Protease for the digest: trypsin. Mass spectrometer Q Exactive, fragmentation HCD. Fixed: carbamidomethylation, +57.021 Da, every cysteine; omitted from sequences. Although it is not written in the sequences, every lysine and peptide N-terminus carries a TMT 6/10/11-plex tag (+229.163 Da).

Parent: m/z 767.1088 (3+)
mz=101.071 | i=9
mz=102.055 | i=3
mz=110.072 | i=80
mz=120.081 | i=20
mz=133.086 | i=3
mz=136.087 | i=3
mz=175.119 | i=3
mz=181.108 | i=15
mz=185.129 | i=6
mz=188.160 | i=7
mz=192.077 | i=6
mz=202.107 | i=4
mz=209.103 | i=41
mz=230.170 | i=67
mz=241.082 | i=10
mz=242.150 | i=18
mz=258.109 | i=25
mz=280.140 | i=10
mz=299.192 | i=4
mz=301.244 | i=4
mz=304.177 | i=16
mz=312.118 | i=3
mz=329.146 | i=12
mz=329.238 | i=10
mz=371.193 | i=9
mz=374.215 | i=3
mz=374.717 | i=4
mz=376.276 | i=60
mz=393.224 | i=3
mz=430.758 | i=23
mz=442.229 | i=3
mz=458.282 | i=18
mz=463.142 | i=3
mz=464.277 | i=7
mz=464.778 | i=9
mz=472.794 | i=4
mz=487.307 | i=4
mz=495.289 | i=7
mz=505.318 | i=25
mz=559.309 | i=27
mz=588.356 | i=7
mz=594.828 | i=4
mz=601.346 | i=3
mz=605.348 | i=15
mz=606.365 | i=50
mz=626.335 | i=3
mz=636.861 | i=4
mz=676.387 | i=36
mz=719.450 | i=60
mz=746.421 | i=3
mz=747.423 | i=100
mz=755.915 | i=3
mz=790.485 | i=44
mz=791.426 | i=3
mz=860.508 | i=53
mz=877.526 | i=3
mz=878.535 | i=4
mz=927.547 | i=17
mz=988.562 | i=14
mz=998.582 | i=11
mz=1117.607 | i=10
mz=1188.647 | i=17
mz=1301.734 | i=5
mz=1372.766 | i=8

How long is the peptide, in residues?
Residue count: 17.

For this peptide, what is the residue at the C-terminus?
K, that is, lysine.

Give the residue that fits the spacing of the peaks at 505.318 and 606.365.
With a residue mass of 101.048, threonine (T) matches the gap of 101.047.

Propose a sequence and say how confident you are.
VEFAALQEALAHALTEK 99%

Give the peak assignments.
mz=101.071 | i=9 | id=Imm-Q
mz=102.055 | i=3 | id=Imm-E
mz=110.072 | i=80 | id=Imm-H
mz=120.081 | i=20 | id=Imm-F
mz=133.086 | i=3 | id=n/a
mz=136.087 | i=3 | id=n/a
mz=175.119 | i=3 | id=n/a
mz=181.108 | i=15 | id=internal AH-CO
mz=185.129 | i=6 | id=internal AL
mz=188.160 | i=7 | id=n/a
mz=192.077 | i=6 | id=n/a
mz=202.107 | i=4 | id=n/a
mz=209.103 | i=41 | id=internal AH
mz=230.170 | i=67 | id=tag ion
mz=241.082 | i=10 | id=n/a
mz=242.150 | i=18 | id=internal LQ
mz=258.109 | i=25 | id=internal QE
mz=280.140 | i=10 | id=internal AHA
mz=299.192 | i=4 | id=n/a
mz=301.244 | i=4 | id=a1
mz=304.177 | i=16 | id=n/a
mz=312.118 | i=3 | id=n/a
mz=329.146 | i=12 | id=internal QEA
mz=329.238 | i=10 | id=b1
mz=371.193 | i=9 | id=internal LQE
mz=374.215 | i=3 | id=n/a
mz=374.717 | i=4 | id=n/a
mz=376.276 | i=60 | id=y1
mz=393.224 | i=3 | id=internal ALAH
mz=430.758 | i=23 | id=n/a
mz=442.229 | i=3 | id=internal ALQE
mz=458.282 | i=18 | id=b2
mz=463.142 | i=3 | id=n/a
mz=464.277 | i=7 | id=y6++
mz=464.778 | i=9 | id=n/a
mz=472.794 | i=4 | id=n/a
mz=487.307 | i=4 | id=y2-H2O
mz=495.289 | i=7 | id=n/a
mz=505.318 | i=25 | id=y2
mz=559.309 | i=27 | id=n/a
mz=588.356 | i=7 | id=y3-H2O
mz=594.828 | i=4 | id=n/a
mz=601.346 | i=3 | id=n/a
mz=605.348 | i=15 | id=b3
mz=606.365 | i=50 | id=y3
mz=626.335 | i=3 | id=n/a
mz=636.861 | i=4 | id=n/a
mz=676.387 | i=36 | id=b4
mz=719.450 | i=60 | id=y4
mz=746.421 | i=3 | id=n/a
mz=747.423 | i=100 | id=b5
mz=755.915 | i=3 | id=n/a
mz=790.485 | i=44 | id=y5
mz=791.426 | i=3 | id=n/a
mz=860.508 | i=53 | id=b6
mz=877.526 | i=3 | id=n/a
mz=878.535 | i=4 | id=n/a
mz=927.547 | i=17 | id=y6
mz=988.562 | i=14 | id=b7
mz=998.582 | i=11 | id=y7
mz=1117.607 | i=10 | id=b8
mz=1188.647 | i=17 | id=b9
mz=1301.734 | i=5 | id=b10
mz=1372.766 | i=8 | id=b11

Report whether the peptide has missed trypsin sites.
None were missed.

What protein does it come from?
Nuclear mitotic apparatus protein 1 (Numa1, E9Q7G0), residues 1030 to 1046.

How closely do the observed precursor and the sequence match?
Theoretical m/z 767.1069; mass error +2.5 ppm.

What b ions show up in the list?
b1, b2, b3, b4, b5, b6, b7, b8, b9, b10 and b11.